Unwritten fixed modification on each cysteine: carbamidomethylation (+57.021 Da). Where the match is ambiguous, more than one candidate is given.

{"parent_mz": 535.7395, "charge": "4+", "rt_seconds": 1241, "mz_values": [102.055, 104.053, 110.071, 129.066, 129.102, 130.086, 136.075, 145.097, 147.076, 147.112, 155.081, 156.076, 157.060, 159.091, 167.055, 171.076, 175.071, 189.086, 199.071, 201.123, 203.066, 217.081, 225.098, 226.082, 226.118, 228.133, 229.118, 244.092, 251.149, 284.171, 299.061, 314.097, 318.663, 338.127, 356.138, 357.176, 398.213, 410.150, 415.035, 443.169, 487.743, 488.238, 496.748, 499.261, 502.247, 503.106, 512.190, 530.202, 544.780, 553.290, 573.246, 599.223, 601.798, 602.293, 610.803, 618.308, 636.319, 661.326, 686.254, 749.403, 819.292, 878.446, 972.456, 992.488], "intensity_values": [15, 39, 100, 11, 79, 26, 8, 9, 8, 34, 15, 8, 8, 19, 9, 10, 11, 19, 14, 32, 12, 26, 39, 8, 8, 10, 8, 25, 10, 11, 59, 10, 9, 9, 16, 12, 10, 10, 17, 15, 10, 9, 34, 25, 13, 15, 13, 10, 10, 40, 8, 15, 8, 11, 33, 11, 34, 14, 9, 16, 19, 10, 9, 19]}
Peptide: MSHSSSSDTDINEIHTNHK
Confidence: 0.99
Also possible: n/a
Modified residues: none
Intensity explained: 81%
Bond coverage: 14 of 18
From protein: Transcriptional regulator ATRX (ATRX, P46100)
Position in protein: 744-762
Taxon: Homo sapiens
Neutral mass: 2138.929 Da
Peak annotations:
110.071  Imm-H
129.102  y1-H2O+
553.290  y9++
104.053  Imm-M
225.098  int(SH)
147.112  y1+
496.748  y8++
636.319  y5+
610.803  y10++
201.123  int(DI-CO)
217.081  int(DT)
130.086  y1-NH3+
244.092  int(NE)
499.261  y4+
189.086  int(DT-CO)
992.488  y8+
819.292  b8+
356.138  b3+
749.403  y6+
102.055  Imm-E
599.223  b6-H2O+
443.169  b4+
199.071  int(DT-H2O)
661.326  y11++
512.190  b5-H2O+
203.066  int(SD)
357.176  int(INE)
284.171  y2+
618.308  y5-H2O+
602.293  y10-NH3++
175.071  int(SS)
878.446  y7+
398.213  y3+
251.149  int(IH)
228.133  int(IN)
410.150  b8++
530.202  b5+
544.780  y9-NH3++
487.743  y8-H2O++
488.238  y8-NH3++
338.127  b3-H2O+
318.663  y5++
686.254  b7-H2O+
229.118  int(DI)
226.082  int(NE-H2O)
601.798  y10-H2O++
157.060  int(SS-H2O)
147.076  int(SS-CO)

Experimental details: This sample is of Homo sapiens origin. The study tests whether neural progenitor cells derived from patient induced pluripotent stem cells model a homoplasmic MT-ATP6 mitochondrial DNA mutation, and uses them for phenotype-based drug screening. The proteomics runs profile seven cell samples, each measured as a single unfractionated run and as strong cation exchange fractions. The sample: method: strong cation exchange fractionation; extract: strong cation exchange peptide fraction; fraction: SCX fraction X. The proteins had been digested by trypsin. Fragmented using HCD.